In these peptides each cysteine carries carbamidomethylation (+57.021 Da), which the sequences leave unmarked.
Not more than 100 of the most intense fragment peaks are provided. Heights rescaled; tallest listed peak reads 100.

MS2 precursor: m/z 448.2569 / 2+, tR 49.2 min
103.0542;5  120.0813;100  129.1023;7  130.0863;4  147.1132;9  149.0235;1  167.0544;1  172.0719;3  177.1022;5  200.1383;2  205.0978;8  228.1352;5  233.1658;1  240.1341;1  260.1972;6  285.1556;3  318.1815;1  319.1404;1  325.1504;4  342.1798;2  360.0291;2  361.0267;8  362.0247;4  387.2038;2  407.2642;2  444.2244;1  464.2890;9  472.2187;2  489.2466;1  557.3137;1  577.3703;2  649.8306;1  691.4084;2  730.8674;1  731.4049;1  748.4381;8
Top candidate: FGNLGFLK - confident, 99%
Modifications: none; Theoretical neutral mass: 894.4963 Da; Share of listed intensity explained: 84%; Residues the ladder does not order: none
Peak assignments:
120.0813 → imm. F
129.1023 → y1-H2O
130.0863 → y1-NH3
147.1132 → y1
172.0719 → internal GN
177.1022 → a2
200.1383 → internal NL-CO
205.0978 → b2
228.1352 → internal NL
260.1972 → y2
285.1556 → internal GNL
318.1815 → internal LGF
319.1404 → b3
342.1798 → internal GNLG
407.2642 → y3
464.2890 → y4
472.2187 → b5-NH3
489.2466 → b5
577.3703 → y5
691.4084 → y6
731.4049 → y7-NH3
748.4381 → y7

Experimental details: The sample: organism: Treponema pedis; material: cell pellet. The proteins had been digested by trypsin. Acquisition was done on Q Exactive.